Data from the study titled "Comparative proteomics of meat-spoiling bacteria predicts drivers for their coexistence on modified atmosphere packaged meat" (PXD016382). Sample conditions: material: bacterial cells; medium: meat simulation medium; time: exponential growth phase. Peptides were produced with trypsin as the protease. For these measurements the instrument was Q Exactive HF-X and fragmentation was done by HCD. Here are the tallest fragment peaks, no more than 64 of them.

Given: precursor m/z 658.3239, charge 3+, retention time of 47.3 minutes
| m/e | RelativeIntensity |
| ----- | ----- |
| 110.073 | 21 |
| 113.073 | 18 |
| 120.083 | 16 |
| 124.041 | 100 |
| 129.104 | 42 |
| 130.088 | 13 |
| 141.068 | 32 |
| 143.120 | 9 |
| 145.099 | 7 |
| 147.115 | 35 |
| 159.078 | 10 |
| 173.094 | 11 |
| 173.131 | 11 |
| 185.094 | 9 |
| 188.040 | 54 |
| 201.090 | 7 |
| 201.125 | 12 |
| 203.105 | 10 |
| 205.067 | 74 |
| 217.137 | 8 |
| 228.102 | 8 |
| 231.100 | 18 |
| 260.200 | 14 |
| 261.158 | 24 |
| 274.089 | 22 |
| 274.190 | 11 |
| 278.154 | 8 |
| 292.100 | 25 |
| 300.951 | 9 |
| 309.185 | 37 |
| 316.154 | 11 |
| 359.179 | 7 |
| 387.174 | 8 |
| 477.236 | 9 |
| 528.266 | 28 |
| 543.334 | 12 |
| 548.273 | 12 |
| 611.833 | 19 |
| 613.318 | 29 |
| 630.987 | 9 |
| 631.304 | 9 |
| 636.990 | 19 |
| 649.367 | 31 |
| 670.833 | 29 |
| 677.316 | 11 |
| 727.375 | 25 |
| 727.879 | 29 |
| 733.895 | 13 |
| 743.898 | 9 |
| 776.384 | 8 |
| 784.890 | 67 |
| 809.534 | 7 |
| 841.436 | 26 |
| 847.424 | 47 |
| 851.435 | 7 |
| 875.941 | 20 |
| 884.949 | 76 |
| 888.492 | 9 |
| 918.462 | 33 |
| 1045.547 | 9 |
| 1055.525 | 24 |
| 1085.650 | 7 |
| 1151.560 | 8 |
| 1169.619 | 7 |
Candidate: GM[Oxidation]SLDLDGLHAGIEASEGGK (medium, 70%) or GM[Oxidation]SLDIDGLHAGIEASEGGK (very low, 25%)
Neutral mass: 1971.950 Da
Assigned peaks under the best match: 147.115 y1, 261.158 y3, 477.236 y5, 548.273 y6, 677.316 y7, 847.424 y9, 918.462 y10, 1055.525 y11, 528.266 y11++, 613.318 y13++, 670.833 y14++, 727.375 y15++, 784.890 y16++, 841.436 y17++, 884.949 y18++, 205.067 b2, 292.100 b3, 129.104 y1-H2O, 130.088 y1-NH3, 776.384 y16-NH3++, 875.941 y18-H2O++, 141.068 b2-CH4SO, 228.102 b3-CH4SO, 274.089 b3-H2O, 387.174 b4-H2O, 636.990 p-CH4SO+++, 159.078 internal AS, 173.094 internal EA-CO, 173.131 internal SL-CO, 201.090 internal EA, 201.125 internal SL, 316.154 internal SLD, 110.073 H immonium, 727.879 y15++ M+1